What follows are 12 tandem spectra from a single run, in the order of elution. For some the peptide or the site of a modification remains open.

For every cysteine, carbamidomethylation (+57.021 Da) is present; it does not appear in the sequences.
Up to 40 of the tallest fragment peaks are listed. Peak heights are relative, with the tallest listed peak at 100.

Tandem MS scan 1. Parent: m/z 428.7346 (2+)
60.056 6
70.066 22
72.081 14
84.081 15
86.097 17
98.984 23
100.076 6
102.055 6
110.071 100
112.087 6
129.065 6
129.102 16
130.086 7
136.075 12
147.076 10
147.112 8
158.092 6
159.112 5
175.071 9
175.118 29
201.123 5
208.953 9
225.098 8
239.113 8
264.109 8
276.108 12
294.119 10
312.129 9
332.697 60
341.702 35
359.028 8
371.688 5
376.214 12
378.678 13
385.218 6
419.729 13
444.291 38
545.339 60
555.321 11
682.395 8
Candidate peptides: unassigned

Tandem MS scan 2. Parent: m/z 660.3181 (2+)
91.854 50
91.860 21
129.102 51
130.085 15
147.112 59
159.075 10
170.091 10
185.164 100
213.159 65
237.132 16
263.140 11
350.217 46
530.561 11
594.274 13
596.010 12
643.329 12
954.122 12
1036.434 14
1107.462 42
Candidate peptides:
- VLAGEEEDDSKK	probable
Elemental formula: C54H90N14O24; Calculated monoisotopic mass: 1318.6252 Da; Mass error: -2.7 ppm; Organism: Saccharomyces cerevisiae
Assigned peaks:
129.102  y1-18
130.085  y1-17
147.112  y1
185.164  a2
213.159  b2
1036.434  y9
1107.462  y10

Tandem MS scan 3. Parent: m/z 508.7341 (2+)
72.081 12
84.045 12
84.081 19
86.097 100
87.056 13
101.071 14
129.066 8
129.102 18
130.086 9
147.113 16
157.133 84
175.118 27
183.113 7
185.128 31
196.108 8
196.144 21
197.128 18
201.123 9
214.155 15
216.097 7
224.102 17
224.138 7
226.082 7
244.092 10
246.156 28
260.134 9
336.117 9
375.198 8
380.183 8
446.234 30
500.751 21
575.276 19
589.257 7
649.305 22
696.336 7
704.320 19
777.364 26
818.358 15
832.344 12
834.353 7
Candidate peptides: unidentified

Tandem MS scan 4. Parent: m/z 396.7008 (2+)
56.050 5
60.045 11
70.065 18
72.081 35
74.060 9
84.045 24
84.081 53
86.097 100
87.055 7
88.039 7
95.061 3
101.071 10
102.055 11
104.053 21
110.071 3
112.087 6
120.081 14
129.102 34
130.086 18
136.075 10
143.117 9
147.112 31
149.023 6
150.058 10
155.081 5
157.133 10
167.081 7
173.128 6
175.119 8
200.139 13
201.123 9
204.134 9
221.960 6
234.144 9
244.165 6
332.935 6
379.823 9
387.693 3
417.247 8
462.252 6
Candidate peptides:
- QAMDLSK	uncertain
Assigned peaks:
60.045  immonium S
84.045  immonium Q-17
84.081  immonium K-17
86.097  immonium L/I
88.039  immonium D
101.071  a1
104.053  immonium M
129.102  y1-18
130.086  y1-17
147.112  y1
234.144  y2
387.693  precursor-18^2+
462.252  y4

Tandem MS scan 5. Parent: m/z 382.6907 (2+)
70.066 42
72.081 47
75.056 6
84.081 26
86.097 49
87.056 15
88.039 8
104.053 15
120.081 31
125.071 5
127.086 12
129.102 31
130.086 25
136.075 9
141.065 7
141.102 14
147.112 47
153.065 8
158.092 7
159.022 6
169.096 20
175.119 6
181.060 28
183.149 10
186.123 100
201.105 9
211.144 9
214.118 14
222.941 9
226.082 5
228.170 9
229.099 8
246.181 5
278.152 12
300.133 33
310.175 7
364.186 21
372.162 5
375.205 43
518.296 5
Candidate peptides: not identified

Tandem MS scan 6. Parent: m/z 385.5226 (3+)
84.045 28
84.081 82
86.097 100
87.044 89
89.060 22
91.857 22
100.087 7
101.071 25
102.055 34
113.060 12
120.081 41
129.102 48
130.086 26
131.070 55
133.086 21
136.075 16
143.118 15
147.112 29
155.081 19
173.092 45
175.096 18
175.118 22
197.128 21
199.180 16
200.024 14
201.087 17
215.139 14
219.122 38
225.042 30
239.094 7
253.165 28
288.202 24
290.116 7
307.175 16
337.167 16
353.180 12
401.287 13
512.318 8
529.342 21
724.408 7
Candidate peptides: unknown

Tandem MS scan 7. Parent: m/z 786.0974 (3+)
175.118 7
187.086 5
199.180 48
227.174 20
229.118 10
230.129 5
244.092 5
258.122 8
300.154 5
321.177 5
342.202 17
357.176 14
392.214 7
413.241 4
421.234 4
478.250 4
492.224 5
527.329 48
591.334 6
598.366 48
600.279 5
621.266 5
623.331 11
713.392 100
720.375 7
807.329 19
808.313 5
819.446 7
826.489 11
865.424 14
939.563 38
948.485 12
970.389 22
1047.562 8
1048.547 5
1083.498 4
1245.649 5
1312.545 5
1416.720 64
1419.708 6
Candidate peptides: not identified
Several fragments fit a peptide of similar m/z: AWDNLYGEECGQK (2+), giving b2 258.122, y4 492.224, b5 600.279, y5 621.266, y7 807.329, y8 970.389, y11 1312.545

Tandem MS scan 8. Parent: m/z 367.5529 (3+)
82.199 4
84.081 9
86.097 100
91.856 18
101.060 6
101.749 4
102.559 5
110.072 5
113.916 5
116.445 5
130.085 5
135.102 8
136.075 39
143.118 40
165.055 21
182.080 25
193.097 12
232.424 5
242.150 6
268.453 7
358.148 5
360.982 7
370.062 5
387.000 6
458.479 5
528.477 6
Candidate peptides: unidentified

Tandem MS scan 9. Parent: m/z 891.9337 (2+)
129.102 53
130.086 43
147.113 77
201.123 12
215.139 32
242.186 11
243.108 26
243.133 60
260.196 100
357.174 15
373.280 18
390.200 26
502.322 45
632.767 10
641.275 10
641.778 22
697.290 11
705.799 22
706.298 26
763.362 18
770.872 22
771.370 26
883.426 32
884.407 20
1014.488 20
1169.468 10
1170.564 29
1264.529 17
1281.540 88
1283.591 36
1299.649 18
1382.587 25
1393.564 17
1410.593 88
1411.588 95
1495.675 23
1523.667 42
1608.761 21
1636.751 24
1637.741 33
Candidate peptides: no reliable match

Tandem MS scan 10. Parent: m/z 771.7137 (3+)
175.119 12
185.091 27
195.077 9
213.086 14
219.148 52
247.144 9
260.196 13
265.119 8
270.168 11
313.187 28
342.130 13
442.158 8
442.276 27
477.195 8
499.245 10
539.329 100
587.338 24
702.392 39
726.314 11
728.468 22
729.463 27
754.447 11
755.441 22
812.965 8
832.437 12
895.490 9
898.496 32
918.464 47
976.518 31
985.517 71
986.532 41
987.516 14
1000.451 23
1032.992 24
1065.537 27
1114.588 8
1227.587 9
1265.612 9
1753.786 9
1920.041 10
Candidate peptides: no reliable match

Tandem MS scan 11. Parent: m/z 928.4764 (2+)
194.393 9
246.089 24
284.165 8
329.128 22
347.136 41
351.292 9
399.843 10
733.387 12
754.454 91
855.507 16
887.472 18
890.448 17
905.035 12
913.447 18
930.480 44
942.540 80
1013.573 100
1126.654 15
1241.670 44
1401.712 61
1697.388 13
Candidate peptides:
- ESCILKRPGLSCPPNK	uncertain
Assigned peaks:
887.472  b7
1241.670  b11
1401.712  b12

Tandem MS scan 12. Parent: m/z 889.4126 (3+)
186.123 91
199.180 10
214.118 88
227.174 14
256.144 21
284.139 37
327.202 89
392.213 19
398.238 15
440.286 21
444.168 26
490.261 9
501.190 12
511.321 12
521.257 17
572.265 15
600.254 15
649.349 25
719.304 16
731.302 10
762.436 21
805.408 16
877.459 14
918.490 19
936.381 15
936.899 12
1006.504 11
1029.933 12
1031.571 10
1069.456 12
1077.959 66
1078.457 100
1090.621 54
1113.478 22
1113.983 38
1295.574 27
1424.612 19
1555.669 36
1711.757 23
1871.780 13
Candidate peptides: no peptide assigned

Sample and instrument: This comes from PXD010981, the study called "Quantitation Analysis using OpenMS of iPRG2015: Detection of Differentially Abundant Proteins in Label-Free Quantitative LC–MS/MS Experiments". Material from Saccharomyces cerevisiae was analysed. Benchmark study testing how statistical analysis affects the detection of differentially abundant proteins in label-free LC-MS/MS. Four samples with a constant yeast tryptic digest background were spiked with six proteins at different known amounts, and each sample was analysed in three acquisitions. This project holds the OpenMS analysis exported to mzTab. Sample details: strain: S288c (ATCC 204508); material: tryptic digest of whole cells with spiked-in protein digests; spike-in mixture: sample 1. Proteins were digested with trypsin. The mass spectrometer used was Q Exactive, with HCD as the fragmentation method.